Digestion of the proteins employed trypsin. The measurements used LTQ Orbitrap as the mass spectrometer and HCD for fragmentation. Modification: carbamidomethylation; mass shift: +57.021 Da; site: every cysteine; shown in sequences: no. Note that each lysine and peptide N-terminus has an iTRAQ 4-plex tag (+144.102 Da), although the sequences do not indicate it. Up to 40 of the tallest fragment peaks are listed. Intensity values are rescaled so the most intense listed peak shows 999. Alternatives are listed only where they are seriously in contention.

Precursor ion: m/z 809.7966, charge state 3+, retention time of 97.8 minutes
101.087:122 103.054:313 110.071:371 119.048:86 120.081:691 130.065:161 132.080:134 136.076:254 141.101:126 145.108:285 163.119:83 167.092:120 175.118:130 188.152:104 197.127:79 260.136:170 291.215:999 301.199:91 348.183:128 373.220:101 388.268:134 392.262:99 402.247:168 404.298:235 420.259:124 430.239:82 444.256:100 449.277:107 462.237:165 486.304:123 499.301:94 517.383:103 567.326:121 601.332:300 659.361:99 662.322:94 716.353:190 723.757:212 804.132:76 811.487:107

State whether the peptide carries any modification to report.
No modification to report.

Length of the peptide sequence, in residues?
16 residues.

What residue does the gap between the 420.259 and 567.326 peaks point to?
Spacing 147.067 -> phenylalanine (F), residue mass 147.068.

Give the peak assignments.
291.215 -> y1 +K, 420.259 -> y2 +E, 567.326 -> y3 +F, 499.301 -> y6++ +TGK, 260.136 -> b1 +D, 373.220 -> b2 +L, 486.304 -> b3 +L, 601.332 -> b4 +D, 716.353 -> b5 +D, 659.361 -> b9++, 402.247 -> y2-H2O, 120.081 -> F immonium, 145.108 -> intact tag

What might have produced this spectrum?
  DLLDDLKSELTGKFEK (almost certain, 99%)